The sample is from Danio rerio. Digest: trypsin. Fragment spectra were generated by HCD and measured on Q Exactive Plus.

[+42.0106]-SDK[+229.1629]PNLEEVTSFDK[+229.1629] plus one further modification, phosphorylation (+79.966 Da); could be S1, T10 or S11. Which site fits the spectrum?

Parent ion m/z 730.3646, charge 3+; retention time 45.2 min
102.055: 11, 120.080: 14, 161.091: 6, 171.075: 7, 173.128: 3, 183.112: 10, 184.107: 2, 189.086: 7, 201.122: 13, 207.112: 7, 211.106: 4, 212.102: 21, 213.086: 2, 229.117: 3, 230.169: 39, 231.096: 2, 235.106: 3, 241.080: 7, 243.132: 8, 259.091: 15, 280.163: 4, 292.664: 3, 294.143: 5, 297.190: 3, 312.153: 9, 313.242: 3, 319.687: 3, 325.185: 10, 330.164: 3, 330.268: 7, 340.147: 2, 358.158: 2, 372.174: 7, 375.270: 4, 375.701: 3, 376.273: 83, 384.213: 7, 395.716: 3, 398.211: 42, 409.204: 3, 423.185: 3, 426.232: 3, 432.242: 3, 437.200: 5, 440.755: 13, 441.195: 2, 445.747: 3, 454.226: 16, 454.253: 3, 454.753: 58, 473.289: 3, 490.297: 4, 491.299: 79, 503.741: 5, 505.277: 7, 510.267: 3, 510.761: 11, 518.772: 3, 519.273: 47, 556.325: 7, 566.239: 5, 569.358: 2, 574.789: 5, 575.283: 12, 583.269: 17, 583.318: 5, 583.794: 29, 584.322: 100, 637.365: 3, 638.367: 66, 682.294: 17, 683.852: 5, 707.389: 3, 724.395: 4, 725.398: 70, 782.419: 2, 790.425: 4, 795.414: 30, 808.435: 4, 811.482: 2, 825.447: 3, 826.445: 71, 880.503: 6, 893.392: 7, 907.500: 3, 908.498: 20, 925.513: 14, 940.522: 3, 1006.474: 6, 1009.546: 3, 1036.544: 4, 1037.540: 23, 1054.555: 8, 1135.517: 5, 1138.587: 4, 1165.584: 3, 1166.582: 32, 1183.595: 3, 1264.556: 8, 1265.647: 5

b3 at 682.294, y5 at 826.445 and y6 at 925.513 can be matched with the modification on S1, but not with it on T10. The ions b3 at 682.294, y4 at 725.398 and y5 at 826.445 fit S1 and not S11. The position is S1, as in [+42.0106]-S[+79.9663]DK[+229.1629]PNLEEVTSFDK[+229.1629].

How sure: confident
Fragment matches: 376.273 y1 +K[+229.1629]; 491.299 y2 +D; 638.367 y3 +F; 319.687 y3 2+; 725.398 y4 +S; 826.445 y5 +T; 925.513 y6 +V; 1054.555 y7 +E; 1183.595 y8 +E; 682.294 b3 +[+42.0106]-S[+79.9663]DK[+229.1629]; 893.392 b5 +PN; 1006.474 b6 +L; 503.741 b6 2+; 1135.517 b7 +E; 1264.556 b8 +E; 473.289 y2-H2O; 707.389 y4-H2O; 808.435 y5-H2O; 907.500 y6-H2O; 454.253 y6-H2O 2+; 1036.544 y7-H2O; 518.772 y7-H2O 2+; 1165.584 y8-H2O; 584.322 b3-H3PO4; 292.664 b3-H3PO4 2+; 795.414 b5-H3PO4; 398.211 b5-H3PO4 2+; 908.498 b6-H3PO4; 454.753 b6-H3PO4 2+; 1037.540 b7-H3PO4; 519.273 b7-H3PO4 2+; 1166.582 b8-H3PO4; 583.794 b8-H3PO4 2+; 1265.647 b9-H3PO4; 683.852 b10-H3PO4 2+; 161.091 internal TS-CO; 171.075 internal TS-H2O; 173.128 internal VT-CO; 183.112 internal VT-H2O; 184.107 internal PN-CO; 189.086 internal TS; 201.122 internal VT; 207.112 internal SF-CO; 211.106 internal EV-H2O; 212.102 internal PN; 229.117 internal EV; 231.096 internal EE-CO; 235.106 internal SF; 241.080 internal EE-H2O; 243.132 internal LE; 259.091 internal EE; 312.153 internal EVT-H2O; 325.185 internal PNL; 330.164 internal EVT; 340.147 internal EEV-H2O; 358.158 internal EEV; 372.174 internal LEE; 454.226 internal PNLE; 569.358 internal K[+229.1629]PN; 583.269 internal PNLEE; 102.055 imm. E; 120.080 imm. F; 230.169 tag ion